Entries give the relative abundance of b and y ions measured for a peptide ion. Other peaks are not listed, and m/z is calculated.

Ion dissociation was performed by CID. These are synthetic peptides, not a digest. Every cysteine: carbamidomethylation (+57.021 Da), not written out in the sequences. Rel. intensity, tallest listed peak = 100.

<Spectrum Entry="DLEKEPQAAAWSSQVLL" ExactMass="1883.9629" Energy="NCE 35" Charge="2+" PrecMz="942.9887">
<masses>344.254 358.161 456.227 472.313 486.256 527.264 559.345 615.298 620.304 646.377 663.820 707.336 712.351 764.412 771.365 820.899 828.933 832.456 840.410 877.441 885.475 903.493 911.447 974.531 982.484 1045.568 1053.521 1173.626 1239.600 1270.679 1326.632 1399.722 1413.664 1527.817 1541.723 1640.792 1753.875</masses>
<heights>1.5 3.7 0.8 1.7 5.8 0.6 3.0 30.4 1.0 9.4 0.9 1.6 4.7 8.8 8.6 92.1 9.1 42.2 16.0 100.0 6.7 27.9 23.6 6.8 48.8 7.1 60.5 1.2 52.0 45.0 12.1 6.2 5.4 1.8 6.6 4.4 0.1</heights>
<ann>"y3" "b3" "b8²⁺" "y4" "b4" "b10²⁺" "y5" "b5" "b11²⁺" "y6" "b12²⁺" "b13²⁺" "b6" "y14²⁺" "b14²⁺" "b15²⁺" "y15²⁺" "y7" "b7" "b16²⁺" "y16²⁺" "y8" "b8" "y9" "b9" "y10" "b10" "y11" "b11" "y12" "b12" "y13" "b13" "y14" "b14" "b15" "b16"</ann>
</Spectrum>

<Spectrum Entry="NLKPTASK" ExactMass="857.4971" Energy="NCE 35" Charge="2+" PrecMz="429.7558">
<masses>147.113 227.145 228.134 234.145 252.145 305.182 313.187 316.192 356.229 372.734 406.230 453.282 503.282 554.330 625.367 631.377 712.399 744.461</masses>
<heights>3.5 0.3 14.6 4.5 2.8 2.5 0.1 9.4 2.1 15.5 1.7 0.5 100.0 1.3 6.7 70.7 9.7 2.7</heights>
<ann>"y1" "b4²⁺" "b2" "y2" "y5²⁺" "y3" "b6²⁺" "y6²⁺" "b3" "y7²⁺" "y4" "b4" "y5" "b5" "b6" "y6" "b7" "y7"</ann>
</Spectrum>

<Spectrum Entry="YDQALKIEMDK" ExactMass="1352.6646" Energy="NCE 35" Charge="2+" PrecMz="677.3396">
<masses>262.140 279.098 318.157 382.205 393.180 407.156 438.747 474.265 478.193 481.253 522.223 538.294 591.277 595.808 604.287 635.307 719.372 763.402 832.456 876.486 947.523 961.499 1075.582 1092.539 1190.609 1207.566</masses>
<heights>12.3 10.5 0.2 0.9 30.2 18.8 0.4 2.0 21.8 1.0 31.0 100.0 21.1 41.2 2.8 59.8 4.8 74.2 24.6 61.2 59.8 28.6 12.4 14.0 3.9 38.3</heights>
<ann>"y2" "b2" "y5²⁺" "y6²⁺" "y3" "b3" "y7²⁺" "y8²⁺" "b4" "b8²⁺" "y4" "y9²⁺" "b5" "y10²⁺" "b10²⁺" "y5" "b6" "y6" "b7" "y7" "y8" "b8" "y9" "b9" "y10" "b10"</ann>
</Spectrum>

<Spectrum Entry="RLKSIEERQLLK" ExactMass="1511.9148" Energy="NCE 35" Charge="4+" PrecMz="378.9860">
<masses>133.434 147.113 162.445 187.144 200.139 219.818 243.154 243.163 251.173 260.197 262.833 270.192 299.705 305.847 329.224 338.201 343.541 364.227 372.552 393.745 398.287 415.250 418.582 428.748 452.945 456.277 458.267 485.319 501.340 506.799 514.809 558.325 570.828 598.404 622.372 627.370 657.441 683.912 727.446 786.483 856.489 915.526</masses>
<heights>0.2 13.5 0.1 0.5 1.0 0.7 14.8 14.8 0.9 3.4 0.1 20.8 4.1 1.1 9.6 6.5 4.6 9.4 40.6 40.2 87.0 2.7 43.7 2.6 1.7 33.3 100.0 6.3 3.2 2.7 25.5 56.9 4.5 0.7 2.6 41.9 2.2 0.7 0.5 0.4 0.6 0.7</heights>
<ann>"b3³⁺" "y1" "b4³⁺" "y3²⁺" "b5³⁺" "y5³⁺" "b6³⁺" "b4²⁺" "y4²⁺" "y2" "y6³⁺" "b2" "b5²⁺" "y7³⁺" "y5²⁺" "b8³⁺" "y8³⁺" "b6²⁺" "y9³⁺" "y6²⁺" "b3" "y10³⁺" "b10³⁺" "b7²⁺" "y11³⁺" "b11³⁺" "y7²⁺" "b4" "y4" "b8²⁺" "y8²⁺" "y9²⁺" "b9²⁺" "b5" "y10²⁺" "b10²⁺" "y5" "b11²⁺" "b6" "y6" "b7" "y7"</ann>
</Spectrum>

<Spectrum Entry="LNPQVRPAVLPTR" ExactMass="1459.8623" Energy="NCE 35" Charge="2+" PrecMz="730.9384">
<masses>228.134 276.167 325.187 373.219 377.235 403.238 453.246 455.285 486.303 488.290 504.819 552.314 568.849 585.372 593.359 617.375 643.883 656.409 674.396 708.415 753.462 805.468 876.505 909.563 975.573 1008.631 1088.657 1136.690 1185.710 1233.743 1286.758</masses>
<heights>3.1 0.9 7.2 16.1 1.4 0.3 3.1 2.8 14.4 2.0 7.4 5.1 1.8 5.1 1.5 86.1 2.3 5.3 12.4 55.2 100.0 1.1 5.0 2.8 18.7 2.2 53.3 0.7 1.0 1.6 23.5</heights>
<ann>"b2" "y2" "b3" "y3" "y7²⁺" "b7²⁺" "b4" "y8²⁺" "y4" "b9²⁺" "y9²⁺" "b5" "y10²⁺" "y5" "b11²⁺" "y11²⁺" "b12²⁺" "y6" "y12²⁺" "b6" "y7" "b7" "b8" "y8" "b9" "y9" "b10" "y10" "b11" "y11" "b12"</ann>
</Spectrum>

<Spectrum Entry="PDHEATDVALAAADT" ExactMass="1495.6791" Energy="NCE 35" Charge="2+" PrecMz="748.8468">
<masses>235.092 306.130 350.146 377.167 433.188 448.204 468.707 479.188 525.249 550.226 560.767 561.288 596.286 631.804 632.325 651.273 689.318 700.320 731.393 766.300 846.420 865.369 936.406 947.468 1018.505 1049.490 1120.527 1147.548 1191.564 1262.601 1284.607 1377.628 1399.634</masses>
<heights>1.9 1.4 1.0 6.9 0.2 9.8 1.8 2.5 9.5 4.1 43.4 43.4 47.3 35.3 35.3 5.3 100.0 0.6 8.2 9.3 1.2 26.0 23.5 1.8 0.9 43.8 38.7 0.8 17.7 4.3 0.2 0.1 0.1</heights>
<ann>"y2" "y3" "b3" "y4" "b8²⁺" "y5" "b9²⁺" "b4" "b10²⁺" "b5" "b11²⁺" "y6" "b12²⁺" "b13²⁺" "y7" "b6" "b14²⁺" "y14²⁺" "y8" "b7" "y9" "b8" "b9" "y10" "y11" "b10" "b11" "y12" "b12" "b13" "y13" "b14" "y14"</ann>
</Spectrum>

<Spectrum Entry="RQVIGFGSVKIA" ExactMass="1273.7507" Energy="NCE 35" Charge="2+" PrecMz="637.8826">
<masses>203.139 285.167 331.234 351.208 361.216 379.719 384.235 423.235 430.302 446.269 472.769 495.803 497.319 517.334 536.817 554.341 559.832 574.356 593.359 701.409 721.424 758.431 778.446 845.463 891.530 944.531 990.598 1072.626 1118.657 1185.710</masses>
<heights>1.0 0.6 3.3 0.3 0.1 0.2 1.6 0.6 1.1 0.1 0.5 0.1 5.5 0.3 3.2 1.8 0.1 1.3 100.0 5.3 0.4 2.3 1.8 7.4 0.8 47.6 0.3 12.3 0.4 0.1</heights>
<ann>"y2" "b2" "y3" "b6²⁺" "y7²⁺" "b7²⁺" "b3" "b8²⁺" "y4" "y9²⁺" "b9²⁺" "y10²⁺" "b4" "y5" "b10²⁺" "b5" "y11²⁺" "y6" "b11²⁺" "b6" "y7" "b7" "y8" "b8" "y9" "b9" "y10" "b10" "y11" "b11"</ann>
</Spectrum>